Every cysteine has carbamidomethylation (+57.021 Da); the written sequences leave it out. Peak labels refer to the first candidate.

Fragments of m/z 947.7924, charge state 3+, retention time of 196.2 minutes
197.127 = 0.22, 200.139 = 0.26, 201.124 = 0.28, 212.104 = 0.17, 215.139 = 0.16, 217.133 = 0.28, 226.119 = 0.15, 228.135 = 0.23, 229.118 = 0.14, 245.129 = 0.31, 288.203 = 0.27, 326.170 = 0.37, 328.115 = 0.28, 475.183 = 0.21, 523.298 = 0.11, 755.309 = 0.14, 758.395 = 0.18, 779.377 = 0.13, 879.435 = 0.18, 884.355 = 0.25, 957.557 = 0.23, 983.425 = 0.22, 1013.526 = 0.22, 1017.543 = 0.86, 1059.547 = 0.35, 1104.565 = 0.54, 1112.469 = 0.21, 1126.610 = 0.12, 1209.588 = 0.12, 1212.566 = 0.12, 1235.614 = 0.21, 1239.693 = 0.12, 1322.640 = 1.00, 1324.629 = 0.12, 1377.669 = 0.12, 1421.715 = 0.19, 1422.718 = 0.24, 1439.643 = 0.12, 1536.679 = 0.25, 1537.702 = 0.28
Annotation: y6 (755.309) | y7 +E (884.355) | y8 +V (983.425) | y9 +E (1112.469) | y12 +VEV (1439.643) | y13 +P (1536.679) | b11 (1059.547)
Possible sequences:
* MGIPGGTQGFIFVPVEVEVECYGAER (90%)
Modified residues: only the fixed ones
Monoisotopic mass: 2840.3513 Da
Share of listed intensity explained: 15%
Backbone bonds with an ion: 7 of 25
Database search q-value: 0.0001
Protein match: Eukaryotic translation initiation factor 3 subunit 5 (M67 family) (A0A3Q0KI52)
Protein's organism: Schistosoma mansoni
Residues the ladder does not order: M1-I11, F12-V13, V15-V17, C21-R26

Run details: The sample analysed here came from Schistosoma mansoni. Recorded for this sample: material: male head; time: adult, 45 days after mouse infection; sex: male. The sample was digested using trypsin.